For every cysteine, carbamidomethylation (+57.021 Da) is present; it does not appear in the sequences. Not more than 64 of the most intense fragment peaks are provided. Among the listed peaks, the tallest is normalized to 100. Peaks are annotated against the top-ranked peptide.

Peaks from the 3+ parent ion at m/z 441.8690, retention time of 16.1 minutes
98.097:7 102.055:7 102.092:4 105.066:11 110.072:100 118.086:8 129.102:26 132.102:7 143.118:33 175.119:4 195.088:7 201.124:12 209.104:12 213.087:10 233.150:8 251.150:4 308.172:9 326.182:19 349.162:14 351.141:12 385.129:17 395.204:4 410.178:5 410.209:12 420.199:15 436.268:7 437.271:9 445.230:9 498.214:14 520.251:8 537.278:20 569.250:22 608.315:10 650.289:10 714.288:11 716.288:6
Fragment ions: 110.07 [immonium H] | 569.25 [b5] | 537.28 [y5] | 326.18 [y3] | 385.13 [b3] | 420.20 [internal APNH] | 498.21 [b4] | 349.16 [internal PNH] | 209.10 [internal HA] | 608.32 [y6] | 308.17 [y3-H2O] | 118.09 [y1] | 520.25 [y5-NH3] | 716.29 [b6] | 251.15 [internal HL]
Possible sequences:
- SCHLAM[Oxidation]APNHAV - very strong, 99%
Modified residues: oxidation on M6
Elemental formula: C54H86N18O17S2
Theoretical neutral mass: 1322.5860 Da
Intensity explained: 57%
Cleavages seen: 7 of 11
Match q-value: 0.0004
Taxon: Homo sapiens
Specificity: one end was not made by the enzyme

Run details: Organism of origin: Homo sapiens. Experimental condition: material: neutrophil extracellular trap proteins (nuclease-released); treatment: PMA (phorbol 12-myristate 13-acetate); dose: 50 nM; time: 4 h stimulation; medium: RPMI 1640 with 2% human AB serum. Digestion was done with trypsin. The peptides were measured on Q Exactive.